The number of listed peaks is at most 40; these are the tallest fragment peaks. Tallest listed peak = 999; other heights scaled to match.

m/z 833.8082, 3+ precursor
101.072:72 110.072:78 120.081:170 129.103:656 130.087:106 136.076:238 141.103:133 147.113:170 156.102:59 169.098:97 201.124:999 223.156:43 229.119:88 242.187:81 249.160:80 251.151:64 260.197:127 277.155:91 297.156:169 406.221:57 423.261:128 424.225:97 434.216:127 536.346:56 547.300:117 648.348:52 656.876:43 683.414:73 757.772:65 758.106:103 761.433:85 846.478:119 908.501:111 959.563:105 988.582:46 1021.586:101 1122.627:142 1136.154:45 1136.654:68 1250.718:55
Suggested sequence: DIPAQHITLFLKYLYFLYLK
Chance of being right: 99%
PTMs: none | Elemental formula: C126H187N25O28 | Theoretical neutral mass: 2498.3977 Da | Intensity explained: 91% | Cleavages seen: 10 of 19 | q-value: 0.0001 | From protein: Nucleolar protein 11 (NOL11, Q9H8H0) | Organism: Homo sapiens | Observed mass: 2498.403 Da
Annotation: 101.072 is imm(Q); 110.072 is imm(H); 120.081 is imm(F); 129.103 is y1-H2O; 130.087 is y1-NH3; 136.076 is imm(Y); 141.103 is int PA-CO; 147.113 is y1; 169.098 is int PA; 201.124 is a2; 223.156 is int HI-CO; 229.119 is b2; 242.187 is y2-H2O; 249.160 is int YL-CO; 251.151 is int HI; 260.197 is y2; 277.155 is int YL; 297.156 is int PAQ; 423.261 is y3; 424.225 is int LYF; 434.216 is int PAQH; 536.346 is y4; 547.300 is int PAQHI; 648.348 is int PAQHIT; 683.414 is y5; 757.772 is y18^3; 758.106 is y18^3 M+1; 846.478 is y6; 959.563 is y7; 1122.627 is y8; 1136.154 is y18^2; 1136.654 is y18^2 M+1; 1250.718 is y9

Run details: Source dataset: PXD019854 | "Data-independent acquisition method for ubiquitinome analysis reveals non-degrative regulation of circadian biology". Source species: Homo sapiens. Sample details: strain: U2OS; material: cells; treatment: MG132 (proteasome inhibitor); dose: 10 µM; time: 4 h; medium: DMEM with 10% fetal bovine serum; extract: diGly (K-ε-GG) antibody enrichment; fraction: pool P1. Protein digestion was performed with trypsin. Recorded with HCD fragmentation (instrument: Q Exactive).